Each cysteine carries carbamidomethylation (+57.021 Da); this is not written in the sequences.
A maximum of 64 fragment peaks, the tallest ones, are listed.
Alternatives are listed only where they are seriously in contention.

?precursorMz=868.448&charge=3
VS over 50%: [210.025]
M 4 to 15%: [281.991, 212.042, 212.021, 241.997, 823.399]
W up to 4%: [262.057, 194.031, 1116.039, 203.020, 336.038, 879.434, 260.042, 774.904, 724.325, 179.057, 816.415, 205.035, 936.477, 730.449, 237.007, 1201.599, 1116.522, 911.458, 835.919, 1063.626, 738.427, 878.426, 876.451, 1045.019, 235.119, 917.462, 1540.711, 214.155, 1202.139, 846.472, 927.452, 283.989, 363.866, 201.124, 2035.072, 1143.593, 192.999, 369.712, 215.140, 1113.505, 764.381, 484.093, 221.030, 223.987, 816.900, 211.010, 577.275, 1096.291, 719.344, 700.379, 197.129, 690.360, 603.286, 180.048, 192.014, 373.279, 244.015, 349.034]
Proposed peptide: KTEFNILSGTSMACPHVSGAAALLK, probability 60%
Precursor neutral mass: 2602.322 Da
Ion assignments: 1116.039 b22²⁺; 879.434 y18²⁺; 730.449 y8; 835.919 y17²⁺; 1063.626 y11; 1540.711 b14; 846.472 b7; 927.452 y19-NH3²⁺; 603.286 b5-NH3; 373.279 y3

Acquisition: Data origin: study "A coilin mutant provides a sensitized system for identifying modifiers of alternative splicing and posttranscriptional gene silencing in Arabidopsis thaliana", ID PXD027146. Taxonomy: Arabidopsis thaliana. Conditions of this sample: strain: Col-0; material: seedlings; time: 2 weeks old. The proteins had been digested by trypsin. The measurements used Q Exactive as the mass spectrometer and HCD for fragmentation.